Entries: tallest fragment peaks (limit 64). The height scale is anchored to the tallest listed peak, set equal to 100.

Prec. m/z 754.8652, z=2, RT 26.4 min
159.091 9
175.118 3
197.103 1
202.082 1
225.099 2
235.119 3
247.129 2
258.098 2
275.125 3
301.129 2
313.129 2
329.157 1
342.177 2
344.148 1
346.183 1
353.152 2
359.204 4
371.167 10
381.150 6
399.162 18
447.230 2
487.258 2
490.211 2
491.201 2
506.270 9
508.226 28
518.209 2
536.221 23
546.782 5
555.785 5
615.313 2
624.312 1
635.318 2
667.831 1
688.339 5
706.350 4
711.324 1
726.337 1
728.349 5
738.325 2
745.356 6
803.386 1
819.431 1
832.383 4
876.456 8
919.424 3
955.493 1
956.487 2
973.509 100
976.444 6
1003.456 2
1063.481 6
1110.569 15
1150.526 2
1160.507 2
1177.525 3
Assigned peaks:
175.118: y1
197.103: internal SH-CO
225.099: internal SH
235.119: internal HP
247.129: internal HH-CO
275.125: internal HH
342.177: y3-NH3
359.204: y3
371.167: a4
381.150: b4-H2O
399.162: b4
487.258: y9^2
506.270: y4
508.226: a5
518.209: b5-H2O
536.221: b5
546.782: y10-H2O^2
555.785: y10^2
615.313: y11-H2O^2
624.312: y11^2
635.318: y5
667.831: y12^2
688.339: y6-H2O
706.350: y6
803.386: b8
819.431: y7
876.456: y8
955.493: y9-H2O
956.487: y9-NH3
973.509: y9
1003.456: b10
1110.569: y10
1150.526: b11
Best candidate: SSSHHPGIAEFPSR, 99%
Mods: none
Molecular formula: C65H97N21O21
Monoisotopic mass: 1507.7168 Da
Cleavages seen: 11 of 13
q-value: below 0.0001
Protein: Fibrinogen alpha chain (FGA, P02671)
Residues: 560-573
Protein's organism: Homo sapiens
Precursor neutral mass: 1507.716 Da
Termini: one end was not made by the enzyme
Residues whose order the peaks leave open: P12-S13

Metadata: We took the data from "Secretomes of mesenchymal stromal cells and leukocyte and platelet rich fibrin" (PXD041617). Sample: Homo sapiens. Conditions of this sample: material: L-PRF conditioned medium; extract: conditioned medium, 3 kDa ultrafiltration. The sample was digested using trypsin. Instrument and fragmentation method: LTQ Orbitrap Elite, HCD.